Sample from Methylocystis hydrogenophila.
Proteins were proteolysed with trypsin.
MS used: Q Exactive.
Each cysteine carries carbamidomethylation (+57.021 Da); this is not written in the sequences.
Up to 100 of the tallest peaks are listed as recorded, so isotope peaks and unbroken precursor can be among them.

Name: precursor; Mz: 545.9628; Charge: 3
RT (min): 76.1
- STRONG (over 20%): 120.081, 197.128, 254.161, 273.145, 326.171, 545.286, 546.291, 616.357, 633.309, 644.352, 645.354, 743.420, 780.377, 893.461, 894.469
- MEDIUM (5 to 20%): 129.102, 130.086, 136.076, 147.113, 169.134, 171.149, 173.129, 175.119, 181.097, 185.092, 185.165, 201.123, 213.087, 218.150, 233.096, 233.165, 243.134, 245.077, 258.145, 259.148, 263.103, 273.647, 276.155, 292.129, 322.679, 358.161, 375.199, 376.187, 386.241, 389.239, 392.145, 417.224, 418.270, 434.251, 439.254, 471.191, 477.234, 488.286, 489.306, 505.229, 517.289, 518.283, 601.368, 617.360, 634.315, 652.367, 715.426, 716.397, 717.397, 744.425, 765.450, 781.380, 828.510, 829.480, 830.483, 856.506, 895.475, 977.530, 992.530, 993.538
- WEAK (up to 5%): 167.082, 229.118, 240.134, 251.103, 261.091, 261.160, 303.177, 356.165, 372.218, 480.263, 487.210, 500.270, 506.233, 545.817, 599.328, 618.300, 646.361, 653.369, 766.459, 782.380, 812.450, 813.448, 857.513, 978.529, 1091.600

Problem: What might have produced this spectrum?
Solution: RPYQVVLFDEIEK - very strong, 99%

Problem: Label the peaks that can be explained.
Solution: 147.113 is y(1), 276.155 is y(2), 389.239 is y(3), 518.283 is y(4), 633.309 is y(5), 780.377 is y(6), 893.461 is y(7), 992.530 is y(8), 1091.600 is y(9), 254.161 is b(2), 417.224 is b(3), 273.145 is b(4)^2, 644.352 is b(5), 322.679 is b(5)^2, 743.420 is b(6), 372.218 is b(6)^2, 856.506 is b(7), 129.102 is y(1)-18, 130.086 is y(1)-17, 258.145 is y(2)-18, 500.270 is y(4)-18, 616.357 is a(5), 715.426 is a(6), 828.510 is a(7), 233.165 is internal-LF-28, 243.134 is internal-EI, 245.077 is internal-DE, 261.160 is internal-LF, 263.103 is internal-FD, 292.129 is internal-YQ, 358.161 is internal-DEI, 376.187 is internal-LFD, 392.145 is internal-FDE, 505.229 is internal-LFDE, 120.081 is F immonium, 136.076 is Y immonium, 273.647 is b(4)^2 isotope, 506.233 is internal-LFDE isotope, 617.360 is a(5) isotope, 634.315 is y(5) isotope, 645.354 is b(5) isotope, 646.361 is b(5) 2nd isotope, 744.425 is b(6) isotope, 781.380 is y(6) isotope, 782.380 is y(6) 2nd isotope, 857.513 is b(7) isotope, 894.469 is y(7) isotope, 895.475 is y(7) 2nd isotope, 993.538 is y(8) isotope
Apparently also in the isolation window: EMLDILAER/2 at m/z 545.28, with 175.119 is y(1), 261.091 is b(2), 375.199 is y(3), 488.286 is y(4), 601.368 is y(5), 716.397 is y(6), 829.480 is y(7)